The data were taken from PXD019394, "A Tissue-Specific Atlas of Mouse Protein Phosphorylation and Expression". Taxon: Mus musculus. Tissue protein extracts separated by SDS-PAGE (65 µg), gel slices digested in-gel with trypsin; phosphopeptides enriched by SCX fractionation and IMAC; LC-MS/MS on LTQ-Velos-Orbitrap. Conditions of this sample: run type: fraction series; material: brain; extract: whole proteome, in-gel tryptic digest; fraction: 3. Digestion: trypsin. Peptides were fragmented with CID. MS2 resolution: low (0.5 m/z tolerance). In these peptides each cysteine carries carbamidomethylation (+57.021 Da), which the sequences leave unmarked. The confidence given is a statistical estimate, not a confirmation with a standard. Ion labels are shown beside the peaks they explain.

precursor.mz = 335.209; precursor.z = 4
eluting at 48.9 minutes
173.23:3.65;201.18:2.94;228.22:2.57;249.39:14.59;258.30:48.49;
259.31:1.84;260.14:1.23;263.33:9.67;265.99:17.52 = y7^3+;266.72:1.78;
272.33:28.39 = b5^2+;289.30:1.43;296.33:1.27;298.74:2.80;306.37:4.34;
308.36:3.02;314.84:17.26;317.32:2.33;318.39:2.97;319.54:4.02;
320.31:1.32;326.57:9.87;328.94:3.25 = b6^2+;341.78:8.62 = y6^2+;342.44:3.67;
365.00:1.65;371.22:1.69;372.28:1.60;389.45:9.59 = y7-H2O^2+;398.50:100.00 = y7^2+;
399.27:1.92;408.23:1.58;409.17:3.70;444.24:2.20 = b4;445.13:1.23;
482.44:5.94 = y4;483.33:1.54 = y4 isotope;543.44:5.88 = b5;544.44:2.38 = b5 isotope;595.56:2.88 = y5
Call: LKDSVLSLVHVK, probability 0.98
Mods: none | Formula: C61H108N16O17 | Calculated monoisotopic mass: 1336.8078 Da | Matched intensity: 55% | Cleavages seen: 5 of 11 | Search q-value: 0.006 | Neutral mass: 1336.807 Da